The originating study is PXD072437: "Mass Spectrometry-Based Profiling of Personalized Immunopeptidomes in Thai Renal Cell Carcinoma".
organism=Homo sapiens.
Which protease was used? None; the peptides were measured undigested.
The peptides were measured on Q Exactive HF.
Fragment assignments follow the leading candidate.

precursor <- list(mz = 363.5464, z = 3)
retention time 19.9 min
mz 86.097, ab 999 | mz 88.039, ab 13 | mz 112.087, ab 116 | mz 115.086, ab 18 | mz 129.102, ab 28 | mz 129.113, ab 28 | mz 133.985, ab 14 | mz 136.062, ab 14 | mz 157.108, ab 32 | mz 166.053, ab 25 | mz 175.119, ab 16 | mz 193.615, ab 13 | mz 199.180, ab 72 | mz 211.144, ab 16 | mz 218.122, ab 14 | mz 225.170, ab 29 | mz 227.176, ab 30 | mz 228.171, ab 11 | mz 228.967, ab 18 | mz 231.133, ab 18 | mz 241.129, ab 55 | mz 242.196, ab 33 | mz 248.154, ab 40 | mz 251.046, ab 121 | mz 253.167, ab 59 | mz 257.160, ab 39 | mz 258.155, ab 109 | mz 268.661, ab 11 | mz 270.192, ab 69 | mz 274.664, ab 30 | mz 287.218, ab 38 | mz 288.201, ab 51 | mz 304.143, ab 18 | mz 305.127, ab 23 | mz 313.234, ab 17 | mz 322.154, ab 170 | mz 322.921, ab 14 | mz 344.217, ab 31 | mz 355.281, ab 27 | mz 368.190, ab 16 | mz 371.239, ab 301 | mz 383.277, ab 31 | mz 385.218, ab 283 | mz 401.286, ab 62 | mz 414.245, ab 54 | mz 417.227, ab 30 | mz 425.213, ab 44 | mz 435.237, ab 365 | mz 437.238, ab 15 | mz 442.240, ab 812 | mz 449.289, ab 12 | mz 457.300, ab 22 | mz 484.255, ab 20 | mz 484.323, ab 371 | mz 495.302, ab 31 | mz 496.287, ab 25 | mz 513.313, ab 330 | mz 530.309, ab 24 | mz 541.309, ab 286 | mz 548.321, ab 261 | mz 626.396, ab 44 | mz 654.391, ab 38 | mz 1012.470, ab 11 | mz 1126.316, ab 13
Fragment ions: 166.053 y1 | 322.154 y2 | 435.237 y3 | 218.122 y3 2+ | 548.321 y4 | 274.664 y4 2+ | 270.192 b2 | 385.218 b3 | 442.240 b4 | 541.309 b5 | 654.391 b6 | 258.155 y2-CH4SO | 304.143 y2-H2O | 305.127 y2-NH3 | 371.239 y3-CH4SO | 417.227 y3-H2O | 484.323 y4-CH4SO | 530.309 y4-H2O | 253.167 b2-NH3 | 368.190 b3-NH3 | 425.213 b4-NH3 | 129.113 a1 | 242.196 a2 | 414.245 a4 | 513.313 a5 | 626.396 a6 | 199.180 int(LI-CO) | 227.176 int(LI) | 383.277 int(LIR) | 86.097 imm L/I | 88.039 imm D | 112.087 imm R-NH3
Proposed sequence: RIDGVLIRM[+15.9949], probability 99%
Modifications: oxidation on M9; Formula: C46H85N15O13S; Backbone bonds with an ion: 7 of 8; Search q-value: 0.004; Source protein: TIP41-like protein (TIPRL, O75663); Protein's organism: Homo sapiens